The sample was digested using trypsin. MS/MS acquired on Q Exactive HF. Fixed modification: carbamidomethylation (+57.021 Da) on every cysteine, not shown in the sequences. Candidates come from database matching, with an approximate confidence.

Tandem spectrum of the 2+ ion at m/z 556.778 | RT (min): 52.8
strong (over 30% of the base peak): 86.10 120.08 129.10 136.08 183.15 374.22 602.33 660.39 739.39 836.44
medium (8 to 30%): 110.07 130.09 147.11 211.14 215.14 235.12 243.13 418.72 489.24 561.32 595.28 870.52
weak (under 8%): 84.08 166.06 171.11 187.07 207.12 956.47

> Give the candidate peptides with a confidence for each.
* [Acetyl]-SFPHLDAAGR: 99%

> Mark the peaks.
86.10 (immonium L/I) | 110.07 (immonium H) | 120.08 (immonium F) | 187.07 (internal-DA) | 207.12 (internal-PH-CO) | 235.12 (internal-PH) | 374.22 (y(4)) | 418.72 (y(8)++) | 489.24 (y(5)) | 602.33 (y(6)) | 739.39 (y(7)) | 836.44 (y(8))

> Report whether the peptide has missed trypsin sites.
There are none.

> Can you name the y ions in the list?
y4, y5, y6, y7 and y8.